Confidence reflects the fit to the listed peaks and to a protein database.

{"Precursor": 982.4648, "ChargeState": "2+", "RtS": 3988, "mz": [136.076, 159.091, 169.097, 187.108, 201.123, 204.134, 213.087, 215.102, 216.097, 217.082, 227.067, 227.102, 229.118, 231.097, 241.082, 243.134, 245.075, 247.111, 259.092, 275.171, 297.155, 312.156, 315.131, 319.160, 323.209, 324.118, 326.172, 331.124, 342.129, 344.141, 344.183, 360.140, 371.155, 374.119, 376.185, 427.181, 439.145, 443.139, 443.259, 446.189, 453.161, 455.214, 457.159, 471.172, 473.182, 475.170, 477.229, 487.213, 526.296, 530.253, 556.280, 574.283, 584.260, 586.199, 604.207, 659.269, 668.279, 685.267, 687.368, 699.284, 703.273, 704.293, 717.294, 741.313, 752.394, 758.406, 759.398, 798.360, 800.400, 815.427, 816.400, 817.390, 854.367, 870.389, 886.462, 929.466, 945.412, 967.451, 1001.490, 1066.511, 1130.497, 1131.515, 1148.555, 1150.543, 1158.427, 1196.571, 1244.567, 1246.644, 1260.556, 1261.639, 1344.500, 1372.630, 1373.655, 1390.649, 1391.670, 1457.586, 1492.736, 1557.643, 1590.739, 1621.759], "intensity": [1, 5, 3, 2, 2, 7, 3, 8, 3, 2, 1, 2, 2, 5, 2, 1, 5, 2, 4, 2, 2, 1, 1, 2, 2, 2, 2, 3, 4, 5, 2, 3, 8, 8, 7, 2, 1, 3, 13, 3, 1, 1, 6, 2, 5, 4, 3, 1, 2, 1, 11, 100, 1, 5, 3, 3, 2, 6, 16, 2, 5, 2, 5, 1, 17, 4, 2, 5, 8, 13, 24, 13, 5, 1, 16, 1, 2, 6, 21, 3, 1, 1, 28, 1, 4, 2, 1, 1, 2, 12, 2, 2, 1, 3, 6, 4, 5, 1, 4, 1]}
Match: VDEETELFDAGALPTGDGK (secure, 99%)
Chemical formula: C84H130N20O34
Calculated monoisotopic mass: 1962.9058 Da
Mass error: +4.7 ppm
Intensity explained: 62%
Bond coverage: 15 of 18
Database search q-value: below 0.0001
Protein's organism: Sordaria macrospora
Residues whose order the peaks leave open: V1-D2, T5-E6, G18-K19
Fragment annotation:
  187.108 a2
  204.134 y2
  213.087 internal-ET-H2O
  215.102 b2
  217.082 internal-DE-CO
  227.067 internal-DE-H2O
  231.097 internal-ET
  241.082 internal-EE-H2O
  243.134 internal-EL
  245.075 internal-DE
  259.092 internal-EE
  315.131 internal-DAGA
  319.160 y3
  326.172 internal-TEL-H2O
  331.124 internal-TGDG
  342.129 internal-EET-H2O
  344.141 b3
  344.183 internal-TEL
  360.140 internal-EET
  371.155 internal-PTGD
  374.119 internal-DEE
  376.185 y4
  473.182 b4
  475.170 internal-DEET
  477.229 y5
  556.280 y6-H2O
  574.283 y6
  685.267 b6-H2O
  687.368 y7
  703.273 b6
  758.406 y8
  798.360 b7-H2O
  815.427 y9
  886.462 y10
  945.412 b8-H2O
  1001.490 y11
  1131.515 y12-NH3
  1148.555 y12
  1261.639 y13
  1372.630 b13-H2O
  1373.655 y14-NH3
  1390.649 b13

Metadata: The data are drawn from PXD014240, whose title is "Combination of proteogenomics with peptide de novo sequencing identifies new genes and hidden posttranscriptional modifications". In terms of species, the sample is from Sordaria macrospora. Proteins were digested with trypsin.